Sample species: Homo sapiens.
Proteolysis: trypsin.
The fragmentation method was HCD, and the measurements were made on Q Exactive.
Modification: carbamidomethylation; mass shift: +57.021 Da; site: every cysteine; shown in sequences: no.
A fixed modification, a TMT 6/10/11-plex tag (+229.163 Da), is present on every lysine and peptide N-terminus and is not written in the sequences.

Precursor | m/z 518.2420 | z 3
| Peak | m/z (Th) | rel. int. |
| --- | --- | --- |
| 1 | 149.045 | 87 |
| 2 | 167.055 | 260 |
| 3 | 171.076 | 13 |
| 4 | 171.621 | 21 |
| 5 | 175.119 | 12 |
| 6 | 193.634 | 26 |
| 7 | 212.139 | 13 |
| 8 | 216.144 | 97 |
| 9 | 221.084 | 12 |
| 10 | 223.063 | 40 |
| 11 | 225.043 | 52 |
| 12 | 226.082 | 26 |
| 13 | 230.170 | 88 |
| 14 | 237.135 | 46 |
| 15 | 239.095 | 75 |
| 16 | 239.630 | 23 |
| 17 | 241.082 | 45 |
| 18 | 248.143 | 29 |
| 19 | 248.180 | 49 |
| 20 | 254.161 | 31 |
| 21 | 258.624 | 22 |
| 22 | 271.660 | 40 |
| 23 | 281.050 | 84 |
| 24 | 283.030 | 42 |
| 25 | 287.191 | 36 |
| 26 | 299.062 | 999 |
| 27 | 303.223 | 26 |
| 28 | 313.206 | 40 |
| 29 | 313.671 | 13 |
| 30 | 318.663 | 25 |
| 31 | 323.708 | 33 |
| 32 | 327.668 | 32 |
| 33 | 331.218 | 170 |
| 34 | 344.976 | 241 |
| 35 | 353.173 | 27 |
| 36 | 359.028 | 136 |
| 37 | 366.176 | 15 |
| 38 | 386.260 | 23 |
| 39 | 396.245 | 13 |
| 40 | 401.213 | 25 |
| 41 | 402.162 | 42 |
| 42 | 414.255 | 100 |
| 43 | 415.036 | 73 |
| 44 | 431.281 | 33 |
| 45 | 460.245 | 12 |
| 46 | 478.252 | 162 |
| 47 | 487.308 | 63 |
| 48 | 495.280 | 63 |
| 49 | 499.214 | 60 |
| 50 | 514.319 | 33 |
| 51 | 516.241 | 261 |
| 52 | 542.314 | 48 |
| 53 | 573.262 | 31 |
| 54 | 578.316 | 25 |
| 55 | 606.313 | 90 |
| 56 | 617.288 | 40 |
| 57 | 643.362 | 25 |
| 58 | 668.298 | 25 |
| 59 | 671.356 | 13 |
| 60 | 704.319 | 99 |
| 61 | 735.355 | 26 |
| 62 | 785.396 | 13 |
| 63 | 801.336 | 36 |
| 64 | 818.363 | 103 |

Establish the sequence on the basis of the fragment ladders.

The 3+ precursor ion, m/z 518.2420, has neutral mass 1551.704 Da.

y series read C-terminus first; origin at water plus a proton (19.018):
y ion 516.241: +497.223 = a gap that this step does not resolve
y ion 617.288: +101.047 = T
y ion 704.319: +87.031 = S
y ion 818.363: +114.044 = N
The whole peptide (MH+) lies 734.35 above the last y ion, matching a gap that this step does not resolve

Reading the b ions from the N-terminus, with a proton (1.007) as the start:
b1 331.218: +330.211 = T with the terminal +229.16
b2 478.252: +147.034 = M(+15.99)
b3 606.313: +128.061 = Q
b4 735.355: +129.042 = E

Reading, N- to C-terminus: TM(ox)QENST[497.223 Da] (unresolved stretches are given as masses).

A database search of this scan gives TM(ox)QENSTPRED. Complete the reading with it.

PRED weighs 497.223, for the gap of 497.223.
Whole peptide: calculated 1551.704 Da, measured 1551.704.

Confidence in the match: confident
Peak identities:
516.241 → y4
258.624 → y4^2
617.288 → y5 +T
704.319 → y6 +S
818.363 → y7 +N
331.218 → b1 +T
478.252 → b2 +M(ox)
606.313 → b3 +Q
735.355 → b4 +E
402.162 → y3-17
499.214 → y4-17
801.336 → y7-17
414.255 → b2-64
460.245 → b2-18
542.314 → b3-64
671.356 → b4-64
785.396 → b5-64
303.223 → a1
578.316 → a3
230.170 → whole tag